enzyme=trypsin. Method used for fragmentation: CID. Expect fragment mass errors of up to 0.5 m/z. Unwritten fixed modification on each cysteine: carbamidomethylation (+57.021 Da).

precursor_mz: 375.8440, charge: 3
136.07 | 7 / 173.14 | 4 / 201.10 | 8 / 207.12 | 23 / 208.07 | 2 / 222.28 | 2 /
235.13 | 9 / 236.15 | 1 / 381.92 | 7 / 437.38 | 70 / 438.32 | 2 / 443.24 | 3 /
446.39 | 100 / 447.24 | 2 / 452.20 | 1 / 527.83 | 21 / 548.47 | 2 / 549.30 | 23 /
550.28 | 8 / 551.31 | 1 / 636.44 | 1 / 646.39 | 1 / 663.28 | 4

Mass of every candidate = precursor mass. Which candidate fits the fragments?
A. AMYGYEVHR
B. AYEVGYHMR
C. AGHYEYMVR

Option: B; peptide: AYEVGYHMR. Counting the matched b and y ions gives 1 for A, 7 for B and 1 for C.

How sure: very high, 99%
Explained peaks:
- 443.24: y3
- 663.28: y5
- 381.92: y6^2
- 446.39: y7^2
- 527.83: y8^2
- 235.13: b2
- 437.38: y7-H2O^2
- 207.12: a2
- 136.07: imm(Y)